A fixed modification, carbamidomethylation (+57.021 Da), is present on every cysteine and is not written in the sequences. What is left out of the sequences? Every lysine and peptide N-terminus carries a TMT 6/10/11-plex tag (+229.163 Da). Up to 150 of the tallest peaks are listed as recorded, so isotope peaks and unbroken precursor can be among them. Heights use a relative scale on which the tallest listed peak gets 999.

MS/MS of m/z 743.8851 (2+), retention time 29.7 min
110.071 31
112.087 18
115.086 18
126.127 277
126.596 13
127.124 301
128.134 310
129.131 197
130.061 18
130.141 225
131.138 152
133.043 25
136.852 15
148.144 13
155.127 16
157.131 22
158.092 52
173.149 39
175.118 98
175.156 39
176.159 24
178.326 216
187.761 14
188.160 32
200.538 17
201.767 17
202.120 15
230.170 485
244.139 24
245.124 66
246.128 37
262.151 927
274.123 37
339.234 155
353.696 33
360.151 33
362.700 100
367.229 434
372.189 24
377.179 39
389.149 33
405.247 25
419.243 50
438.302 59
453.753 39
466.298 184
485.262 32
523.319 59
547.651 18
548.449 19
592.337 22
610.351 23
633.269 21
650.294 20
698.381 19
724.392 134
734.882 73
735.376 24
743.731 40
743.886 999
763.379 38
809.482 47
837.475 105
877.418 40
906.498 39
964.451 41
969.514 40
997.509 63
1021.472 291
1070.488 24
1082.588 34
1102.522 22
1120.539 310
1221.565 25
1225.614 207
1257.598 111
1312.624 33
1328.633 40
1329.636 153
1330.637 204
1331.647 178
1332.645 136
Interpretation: HVGSNLCLDSR [0.99]
Modified residues: only the fixed ones
Theoretical neutral mass: 1485.7561 Da
Cleavages seen: 10 of 10
From protein: Polypeptide N-acetylgalactosaminyltransferase 2 (GALNT2, Q10471)
Neutral mass: 1485.756 Da
Fragment annotation: 110.071 Imm-H | 112.087 Imm-R-NH3 | 126.127 tag reporter | 127.124 tag reporter | 128.134 tag reporter | 129.131 tag reporter | 130.141 tag reporter | 131.138 tag reporter | 133.043 Imm-C(cam) | 158.092 y1-NH3 | 175.118 y1 | 230.170 whole tag | 244.139 y2-H2O | 245.124 y2-NH3 | 246.128 internal LC-CO | 262.151 y2 | 274.123 internal LC | 339.234 a1 | 353.696 b5-H2O²⁺ | 360.151 y3-NH3 | 362.700 b5²⁺ | 367.229 b1 | 372.189 internal GSNL | 377.179 y3 | 389.149 internal CLD | 419.243 b6²⁺ | 438.302 a2 | 466.298 b2 | 523.319 b3 | 592.337 b4-H2O | 610.351 b4 | 633.269 y5-NH3 | 650.294 y5 | 724.392 b5 | 734.882 precursor-H2O²⁺ | 743.886 precursor²⁺ | 763.379 y6 | 809.482 a6 | 837.475 b6 | 877.418 y7 | 964.451 y8 | 969.514 a7 | 997.509 b7 | 1021.472 y9 | 1102.522 y10-H2O | 1120.539 y10 | 1225.614 b9

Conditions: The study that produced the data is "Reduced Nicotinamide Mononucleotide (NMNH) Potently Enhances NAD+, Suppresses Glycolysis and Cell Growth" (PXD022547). This sample is of Homo sapiens origin. The sample: material: cultured cells. Digest: trypsin. Mass spectrometer Orbitrap Fusion Lumos, fragmentation HCD.